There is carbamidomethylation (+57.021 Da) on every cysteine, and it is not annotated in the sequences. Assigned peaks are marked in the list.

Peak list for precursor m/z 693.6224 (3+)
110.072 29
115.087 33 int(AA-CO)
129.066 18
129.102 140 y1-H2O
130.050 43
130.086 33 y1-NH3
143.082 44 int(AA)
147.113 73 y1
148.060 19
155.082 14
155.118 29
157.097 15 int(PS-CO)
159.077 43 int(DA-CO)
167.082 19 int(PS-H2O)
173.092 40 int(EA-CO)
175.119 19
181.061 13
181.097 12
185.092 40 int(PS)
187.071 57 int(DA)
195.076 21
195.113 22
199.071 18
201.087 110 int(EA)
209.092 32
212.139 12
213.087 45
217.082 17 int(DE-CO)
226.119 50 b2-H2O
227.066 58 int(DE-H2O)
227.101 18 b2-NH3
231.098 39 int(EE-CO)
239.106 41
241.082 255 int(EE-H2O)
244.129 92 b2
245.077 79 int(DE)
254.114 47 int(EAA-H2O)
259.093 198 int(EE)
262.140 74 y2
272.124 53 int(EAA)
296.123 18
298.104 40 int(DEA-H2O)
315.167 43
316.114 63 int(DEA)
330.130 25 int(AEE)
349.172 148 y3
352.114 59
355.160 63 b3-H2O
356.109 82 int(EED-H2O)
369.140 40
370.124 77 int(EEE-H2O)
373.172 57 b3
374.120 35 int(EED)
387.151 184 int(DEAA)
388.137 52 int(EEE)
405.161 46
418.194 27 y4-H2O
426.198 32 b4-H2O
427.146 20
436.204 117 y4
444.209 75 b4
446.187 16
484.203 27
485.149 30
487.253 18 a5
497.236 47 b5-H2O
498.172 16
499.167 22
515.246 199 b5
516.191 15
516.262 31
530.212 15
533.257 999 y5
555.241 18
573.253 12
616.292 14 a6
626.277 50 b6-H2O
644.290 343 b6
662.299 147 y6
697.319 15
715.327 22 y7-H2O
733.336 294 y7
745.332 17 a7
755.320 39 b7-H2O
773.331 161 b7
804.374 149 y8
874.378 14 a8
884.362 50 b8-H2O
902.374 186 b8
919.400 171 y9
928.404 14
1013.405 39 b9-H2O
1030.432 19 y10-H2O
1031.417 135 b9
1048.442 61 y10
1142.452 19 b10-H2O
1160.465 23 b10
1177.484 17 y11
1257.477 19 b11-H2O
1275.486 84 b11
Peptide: KDEAAEEEEEDAAEPSSDK
Certainty: 0.99
PTMs: none; Calculated mass: 2077.8447 Da; Precursor mass error: +0.3 ppm; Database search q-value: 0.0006; Neutral mass: 2077.845 Da

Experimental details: Species listed for the study: Spodoptera frugiperda and Trichoplusia ni. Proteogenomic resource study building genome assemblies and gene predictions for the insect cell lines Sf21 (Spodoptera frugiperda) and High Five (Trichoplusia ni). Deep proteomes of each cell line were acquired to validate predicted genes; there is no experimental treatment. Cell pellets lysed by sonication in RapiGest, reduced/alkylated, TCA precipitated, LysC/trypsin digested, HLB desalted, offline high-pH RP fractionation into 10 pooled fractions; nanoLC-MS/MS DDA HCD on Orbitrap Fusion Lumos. Experimental condition: strain: Sf21; material: cells; extract: tryptic peptides, high pH reversed-phase prefractionated; method: MaxQuant Andromeda peak list, HCD FTMS. The sample was digested using trypsin. These are deconvoluted peaks, so an ion of higher charge, the precursor included, can appear at its 1+ m/z.